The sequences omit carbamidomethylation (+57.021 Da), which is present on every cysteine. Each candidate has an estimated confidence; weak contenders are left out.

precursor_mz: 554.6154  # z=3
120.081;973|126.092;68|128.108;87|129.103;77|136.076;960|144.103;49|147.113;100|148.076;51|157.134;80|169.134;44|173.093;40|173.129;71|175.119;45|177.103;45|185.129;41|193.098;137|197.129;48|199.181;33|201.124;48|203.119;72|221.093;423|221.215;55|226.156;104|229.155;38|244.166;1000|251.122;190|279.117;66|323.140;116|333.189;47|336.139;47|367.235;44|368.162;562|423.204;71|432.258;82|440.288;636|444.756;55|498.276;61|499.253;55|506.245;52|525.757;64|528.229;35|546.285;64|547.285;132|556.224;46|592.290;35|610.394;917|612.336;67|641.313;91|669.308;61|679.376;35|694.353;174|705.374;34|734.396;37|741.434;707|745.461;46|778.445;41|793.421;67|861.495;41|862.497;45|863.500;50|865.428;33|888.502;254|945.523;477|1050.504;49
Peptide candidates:
1. IAGEQLPCVFDVSAR	0.99
PTMs: only the fixed ones; Elemental formula: C72H116N20O23S; Error: +0.0 ppm; Matched intensity: 18%; Bond coverage: 9 of 14; Order taken from the database: I1-A2, G3-Q5, P7-C8, S13-A14
Fragment ions: imm F = 120.081, y6 = 694.353, y5 = 547.285, y4 = 432.258, a2 = 157.134, b6 = 612.336, y7 = 793.421, y9++ = 525.757, b5 = 499.253, y9 = 1050.504, y3 = 333.189, y1 = 175.119, b2 = 185.129
Looks chimeric with: YGFMGIPVPK/2 at m/z 554.80, with y1 = 147.113, b2 = 221.093, y2 = 244.166, b3 = 368.162, y4 = 440.288, b5 = 556.224, y6 = 610.394, b6 = 669.308, y7 = 741.434, b8 = 865.428, y8 = 888.502, y9 = 945.523

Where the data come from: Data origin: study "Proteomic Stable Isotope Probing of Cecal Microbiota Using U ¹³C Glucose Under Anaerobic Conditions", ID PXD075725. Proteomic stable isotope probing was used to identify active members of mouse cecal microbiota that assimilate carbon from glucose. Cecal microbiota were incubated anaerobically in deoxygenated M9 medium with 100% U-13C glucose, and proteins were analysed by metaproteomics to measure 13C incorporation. Protease: trypsin. Note that the data were acquired on Orbitrap Fusion Lumos with HCD fragmentation.